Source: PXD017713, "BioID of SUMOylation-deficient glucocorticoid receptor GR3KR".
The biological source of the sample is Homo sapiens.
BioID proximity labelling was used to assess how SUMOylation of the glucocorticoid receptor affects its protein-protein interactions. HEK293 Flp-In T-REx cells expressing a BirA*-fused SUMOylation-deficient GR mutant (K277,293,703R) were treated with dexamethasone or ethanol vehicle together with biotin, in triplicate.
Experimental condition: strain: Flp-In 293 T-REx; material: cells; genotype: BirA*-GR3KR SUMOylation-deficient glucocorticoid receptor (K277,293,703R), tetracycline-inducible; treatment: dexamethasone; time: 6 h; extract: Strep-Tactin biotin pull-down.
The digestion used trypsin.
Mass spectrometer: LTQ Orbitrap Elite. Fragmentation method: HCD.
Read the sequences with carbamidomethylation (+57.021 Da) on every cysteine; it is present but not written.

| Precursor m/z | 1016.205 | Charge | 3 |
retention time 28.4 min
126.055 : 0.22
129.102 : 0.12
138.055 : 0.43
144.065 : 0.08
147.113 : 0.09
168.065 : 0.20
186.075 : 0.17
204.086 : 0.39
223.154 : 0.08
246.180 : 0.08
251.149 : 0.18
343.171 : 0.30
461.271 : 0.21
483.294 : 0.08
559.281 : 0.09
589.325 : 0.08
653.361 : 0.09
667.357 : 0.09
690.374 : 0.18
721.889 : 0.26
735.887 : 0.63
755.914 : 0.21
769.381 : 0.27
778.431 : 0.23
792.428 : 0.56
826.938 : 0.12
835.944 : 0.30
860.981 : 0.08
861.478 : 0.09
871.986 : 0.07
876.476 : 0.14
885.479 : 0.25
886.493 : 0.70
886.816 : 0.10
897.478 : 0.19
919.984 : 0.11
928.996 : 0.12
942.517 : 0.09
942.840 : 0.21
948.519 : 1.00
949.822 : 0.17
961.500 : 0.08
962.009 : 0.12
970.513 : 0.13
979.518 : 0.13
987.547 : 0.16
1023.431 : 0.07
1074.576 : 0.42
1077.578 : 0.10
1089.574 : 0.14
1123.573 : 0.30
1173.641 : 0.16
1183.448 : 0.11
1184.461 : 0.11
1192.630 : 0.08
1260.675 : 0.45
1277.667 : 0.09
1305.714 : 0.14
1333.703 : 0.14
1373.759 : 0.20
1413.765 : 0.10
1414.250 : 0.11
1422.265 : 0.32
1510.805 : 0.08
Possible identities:
- ADRPSLEKPEPIHLSVSTPVTQGGTVK with O-linked sugar of composition HexNAc1 (+203.079 Da) (unlocalised)	90%
Peak annotations: 129.10 [y1-H2O], 138.06 [HexNAc fragment oxonium], 144.07 [HexNAc fragment oxonium], 147.11 [y1], 168.07 [HexNAc-2H2O oxonium], 186.08 [HexNAc-H2O oxonium], 204.09 [HexNAc oxonium], 223.15 [internal IH-CO], 246.18 [y2], 251.15 [internal IH], 343.17 [b3], 461.27 [y5], 589.33 [y6], 667.36 [b12 2+], 690.37 [y7], 735.89 [b13 2+], 755.91 [y15 2+], 769.38 [b7], 792.43 [b14 2+], 826.94 [b15-H2O 2+], 835.94 [b15 2+], 860.98 [y17 2+], 861.48 [y17 2+ M+1], 876.48 [b16-H2O 2+], 885.48 [b16 2+], 886.49 [y9], 897.48 [b8], 919.98 [b17-H2O 2+], 929.00 [b17 2+], 948.52 [Y0 3+], 970.51 [y10-NH3], 979.52 [b18 2+], 987.55 [y10], 1074.58 [y11], 1077.58 [b20 2+], 1123.57 [b10], 1173.64 [y12], 1260.68 [y13], 1305.71 [a12], 1333.70 [b12], 1373.76 [y14], 1422.27 [Y0 2+], 1510.81 [y15]